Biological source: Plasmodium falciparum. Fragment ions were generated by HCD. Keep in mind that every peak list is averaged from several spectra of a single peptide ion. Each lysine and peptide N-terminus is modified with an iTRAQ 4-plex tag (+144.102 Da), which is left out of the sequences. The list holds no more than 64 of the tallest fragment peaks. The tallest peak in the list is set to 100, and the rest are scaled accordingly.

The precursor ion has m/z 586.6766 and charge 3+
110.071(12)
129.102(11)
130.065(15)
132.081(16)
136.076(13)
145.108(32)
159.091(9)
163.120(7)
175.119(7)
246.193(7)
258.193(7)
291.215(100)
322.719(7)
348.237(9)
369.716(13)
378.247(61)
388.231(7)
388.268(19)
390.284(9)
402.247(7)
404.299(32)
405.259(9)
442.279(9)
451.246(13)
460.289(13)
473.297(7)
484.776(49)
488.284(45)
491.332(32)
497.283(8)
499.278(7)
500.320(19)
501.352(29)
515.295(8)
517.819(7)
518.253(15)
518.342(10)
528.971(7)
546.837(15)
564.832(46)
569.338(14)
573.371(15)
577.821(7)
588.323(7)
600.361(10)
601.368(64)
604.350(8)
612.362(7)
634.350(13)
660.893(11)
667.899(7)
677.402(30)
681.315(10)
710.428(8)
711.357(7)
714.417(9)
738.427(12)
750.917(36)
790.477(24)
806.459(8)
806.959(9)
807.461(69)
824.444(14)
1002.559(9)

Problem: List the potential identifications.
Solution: LGWVRPDLGELSK
P(correct): 99%

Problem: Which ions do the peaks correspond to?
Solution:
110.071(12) unknown
129.102(11) unknown
130.065(15) unknown
132.081(16) unknown
136.076(13) unknown
145.108(32) whole tag
159.091(9) immonium W
163.120(7) unknown
175.119(7) unknown
246.193(7) unknown
258.193(7) b1
291.215(100) y1
322.719(7) unknown
348.237(9) unknown
369.716(13) unknown
378.247(61) y2
388.231(7) unknown
388.268(19) unknown
390.284(9) unknown
402.247(7) unknown
404.299(32) unknown
405.259(9) unknown
442.279(9) unknown
451.246(13) unknown
460.289(13) unknown
473.297(7) a3
484.776(49) b7^2+
488.284(45) unknown
491.332(32) y3
497.283(8) unknown
499.278(7) int GWVR
500.320(19) unknown
501.352(29) unknown
515.295(8) unknown
517.819(7) unknown
518.253(15) unknown
518.342(10) unknown
528.971(7) unknown
546.837(15) unknown
564.832(46) unknown
569.338(14) unknown
573.371(15) unknown
577.821(7) unknown
588.323(7) unknown
600.361(10) b4
601.368(64) unknown
604.350(8) unknown
612.362(7) unknown
634.350(13) b10^2+
660.893(11) unknown
667.899(7) unknown
677.402(30) unknown
681.315(10) unknown
710.428(8) unknown
711.357(7) unknown
714.417(9) unknown
738.427(12) unknown
750.917(36) y12^2+
790.477(24) y6
806.459(8) unknown
806.959(9) unknown
807.461(69) unknown
824.444(14) unknown
1002.559(9) y8